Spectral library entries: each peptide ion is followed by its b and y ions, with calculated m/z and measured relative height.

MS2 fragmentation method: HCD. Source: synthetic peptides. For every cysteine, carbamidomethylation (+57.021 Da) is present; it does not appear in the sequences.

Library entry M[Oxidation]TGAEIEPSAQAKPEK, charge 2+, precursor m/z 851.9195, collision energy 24
249.090 (I=0.22) "b2"
373.208 (I=0.56) "y3"
377.149 (I=0.22) "b4"
506.192 (I=0.33) "b5"
619.276 (I=0.22) "b6"
727.878 (I=0.22) "y14^2"
748.318 (I=0.33) "b7"
955.521 (I=1.00) "y9"
1084.563 (I=0.56) "y10"
1197.647 (I=0.33) "y11"
1326.690 (I=0.22) "y12"
1330.631 (I=0.11) "b13"

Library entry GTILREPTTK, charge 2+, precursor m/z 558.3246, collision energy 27
147.113 (I=0.54) "y1"
248.160 (I=0.41) "y2"
422.748 (I=0.19) "y7^2"
446.261 (I=0.60) "y4"
479.290 (I=0.31) "y8^2"
529.814 (I=0.16) "y9^2"
575.304 (I=0.13) "y5"
670.388 (I=1.00) "b6"
731.405 (I=0.26) "y6"
767.441 (I=0.14) "b7"
844.489 (I=0.49) "y7"
868.489 (I=0.67) "b8"
957.573 (I=0.14) "y8"
969.536 (I=0.64) "b9"

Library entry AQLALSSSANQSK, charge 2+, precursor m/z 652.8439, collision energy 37
147.113 (I=0.02) "y1"
200.103 (I=1.00) "b2"
234.145 (I=0.07) "y2"
313.187 (I=0.43) "b3"
362.203 (I=0.08) "y3"
384.224 (I=0.11) "b4"
476.246 (I=0.17) "y4"
497.308 (I=0.01) "b5"
547.283 (I=0.09) "y5"
634.315 (I=0.12) "y6"
721.348 (I=0.17) "y7"
808.380 (I=0.39) "y8"
921.464 (I=0.20) "y9"
992.501 (I=0.19) "y10"
1105.585 (I=0.12) "y11"

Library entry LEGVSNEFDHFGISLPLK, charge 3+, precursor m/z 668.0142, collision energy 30
147.113 (I=0.12) "y1"
243.134 (I=0.38) "b2"
260.197 (I=0.04) "y2"
300.155 (I=0.20) "b3"
357.250 (I=0.48) "y3"
399.224 (I=0.02) "b4"
470.334 (I=0.05) "y4"
506.303 (I=0.03) "y9^2"
557.366 (I=0.10) "y5"
563.816 (I=0.02) "y10^2"
637.351 (I=0.08) "y11^2"
670.450 (I=0.02) "y6"
701.872 (I=0.07) "y12^2"
727.471 (I=0.13) "y7"
758.893 (I=0.13) "y13^2"
802.409 (I=0.64) "y14^2"
851.944 (I=0.09) "y15^2"
874.540 (I=0.11) "y8"
880.454 (I=1.00) "y16^2"
944.976 (I=0.26) "y17^2"
1011.599 (I=0.09) "y9"
1126.625 (I=0.07) "y10"
1273.694 (I=0.06) "y11"
1332.585 (I=0.01) "b12"
1402.737 (I=0.02) "y12"
1532.702 (I=0.01) "b14"

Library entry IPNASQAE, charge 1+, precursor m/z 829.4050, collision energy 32
211.144 (I=0.27) "b2"
325.187 (I=0.48) "b3"
347.156 (I=0.13) "y3"
396.224 (I=0.76) "b4"
483.256 (I=0.53) "b5"
611.315 (I=0.55) "b6"
682.352 (I=0.35) "b7"
716.321 (I=1.00) "y7"

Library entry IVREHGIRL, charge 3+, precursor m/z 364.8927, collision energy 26
288.203 (I=0.01) "y2"
298.187 (I=0.02) "y5^2"
318.185 (I=0.07) "b5^2"
346.696 (I=0.02) "b6^2"
401.287 (I=0.03) "y3"
440.759 (I=0.25) "y7^2"
458.309 (I=0.24) "y4"
481.288 (I=0.02) "b8^2"
490.293 (I=1.00) "y8^2"
498.303 (I=0.02) "b4"
595.367 (I=0.02) "y5"
724.410 (I=0.02) "y6"

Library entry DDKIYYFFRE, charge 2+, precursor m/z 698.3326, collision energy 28
304.162 (I=0.04) "y2"
359.156 (I=0.27) "b3"
451.230 (I=0.07) "y3"
472.240 (I=0.48) "b4"
583.306 (I=0.20) "y8^2"
598.298 (I=0.18) "y4"
624.806 (I=0.04) "b9^2"
635.304 (I=0.09) "b5"
640.819 (I=0.13) "y9^2"
761.362 (I=0.36) "y5"
798.367 (I=0.02) "b6"
924.425 (I=1.00) "y6"
1037.509 (I=0.35) "y7"

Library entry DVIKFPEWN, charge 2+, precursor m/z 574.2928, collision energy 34
133.061 (I=1.00) "y1"
215.103 (I=0.56) "b2"
319.140 (I=0.40) "y2"
328.187 (I=0.14) "b3"
448.183 (I=0.02) "y3"
456.282 (I=0.07) "b4"
545.235 (I=0.49) "y4"
603.350 (I=0.28) "b5"
692.304 (I=0.23) "y5"
700.403 (I=0.02) "b6"
820.399 (I=0.22) "y6"
829.445 (I=0.19) "b7"
933.483 (I=0.23) "y7"
1015.525 (I=0.03) "b8"

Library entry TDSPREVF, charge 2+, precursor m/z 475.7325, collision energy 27
166.086 (I=0.45) "y1"
217.082 (I=0.55) "b2"
265.155 (I=0.03) "y2"
304.114 (I=0.09) "b3"
324.179 (I=0.02) "y5^2"
343.659 (I=0.03) "b6^2"
367.695 (I=0.05) "y6^2"
393.193 (I=0.04) "b7^2"
550.298 (I=0.03) "y4"
647.351 (I=0.50) "y5"
686.310 (I=0.11) "b6"
734.383 (I=1.00) "y6"
785.379 (I=0.29) "b7"
849.410 (I=0.24) "y7"

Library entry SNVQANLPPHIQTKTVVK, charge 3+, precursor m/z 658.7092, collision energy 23
202.082 (I=0.40) "b2"
301.151 (I=0.30) "b3"
429.209 (I=0.10) "b4"
500.246 (I=0.10) "b5"
624.377 (I=1.00) "y11^2"
680.919 (I=0.25) "y12^2"
727.373 (I=0.15) "b7"
737.941 (I=0.50) "y13^2"
773.459 (I=0.90) "y14^2"
837.489 (I=0.70) "y15^2"
887.023 (I=0.20) "y16^2"

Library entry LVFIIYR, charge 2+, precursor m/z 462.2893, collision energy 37
175.119 (I=0.30) "y1"
213.160 (I=0.24) "b2"
338.182 (I=0.13) "y2"
360.228 (I=0.05) "b3"
451.266 (I=0.39) "y3"
564.350 (I=0.31) "y4"
711.419 (I=1.00) "y5"
810.487 (I=0.12) "y6"

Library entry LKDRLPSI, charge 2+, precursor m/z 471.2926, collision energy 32
132.102 (I=0.16) "y1"
219.134 (I=0.03) "y2"
242.186 (I=0.06) "b2"
313.703 (I=0.04) "b5^2"
316.187 (I=0.16) "y3"
357.213 (I=0.03) "b3"
362.229 (I=0.05) "b6^2"
405.745 (I=0.12) "b7^2"
414.751 (I=0.51) "y7^2"
513.314 (I=0.13) "b4"
585.372 (I=0.13) "y5"
626.398 (I=0.17) "b5"
700.399 (I=1.00) "y6"
810.483 (I=0.07) "b7"
828.494 (I=0.39) "y7"

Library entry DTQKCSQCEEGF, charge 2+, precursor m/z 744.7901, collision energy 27
166.086 (I=0.85) "y1"
217.082 (I=0.23) "b2"
223.108 (I=1.00) "y2"
345.140 (I=0.18) "b3"
352.150 (I=0.29) "y3"
424.682 (I=0.12) "b7^2"
473.235 (I=0.14) "b4"
481.193 (I=0.12) "y4"
504.697 (I=0.29) "b8^2"
569.219 (I=0.38) "b9^2"
633.266 (I=0.33) "b5"
633.740 (I=0.32) "b10^2"
636.753 (I=0.11) "y10^2"
641.224 (I=0.39) "y5"
662.251 (I=0.12) "b11^2"
720.298 (I=0.29) "b6"
769.282 (I=0.09) "y6"
848.357 (I=0.68) "b7"
856.314 (I=0.05) "y7"
1008.387 (I=0.27) "b8"
1016.345 (I=0.09) "y8"
1137.430 (I=0.39) "b9"
1144.440 (I=0.26) "y9"
1266.473 (I=0.22) "b10"
1272.498 (I=0.04) "y10"
1323.494 (I=0.05) "b11"